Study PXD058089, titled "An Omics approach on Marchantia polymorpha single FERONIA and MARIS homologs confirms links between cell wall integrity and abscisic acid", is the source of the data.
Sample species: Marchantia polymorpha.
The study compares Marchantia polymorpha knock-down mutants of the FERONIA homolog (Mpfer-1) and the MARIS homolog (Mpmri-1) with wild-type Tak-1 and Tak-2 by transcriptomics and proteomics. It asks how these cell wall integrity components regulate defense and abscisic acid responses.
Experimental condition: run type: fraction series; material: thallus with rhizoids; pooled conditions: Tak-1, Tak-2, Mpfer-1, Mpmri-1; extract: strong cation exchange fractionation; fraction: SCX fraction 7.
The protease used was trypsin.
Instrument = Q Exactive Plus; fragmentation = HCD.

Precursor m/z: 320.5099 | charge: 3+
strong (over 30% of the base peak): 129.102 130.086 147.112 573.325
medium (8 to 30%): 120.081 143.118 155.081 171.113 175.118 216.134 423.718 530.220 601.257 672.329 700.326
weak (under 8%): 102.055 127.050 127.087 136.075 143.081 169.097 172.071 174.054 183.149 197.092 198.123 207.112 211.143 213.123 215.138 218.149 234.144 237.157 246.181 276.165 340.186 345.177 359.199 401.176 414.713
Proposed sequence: LERDEAVK (prob. 99%)
Modifications: none | Molecular formula: C40H70N12O15 | Calculated monoisotopic mass: 958.5084 Da | Precursor mass error: -0.5 ppm | Matched intensity: 50% | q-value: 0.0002 | Measured neutral mass: 958.508 Da | Residues the ladder does not order: R3-A6
Peak assignments:
- 102.055: Imm-E
- 129.102: y1-H2O
- 130.086: y1-NH3
- 147.112: y1
- 215.138: a2
- 246.181: y2
- 359.199: y6^2
- 401.176: int(ERD)
- 414.713: y7-H2O^2
- 423.718: y7^2
- 530.220: int(ERDE)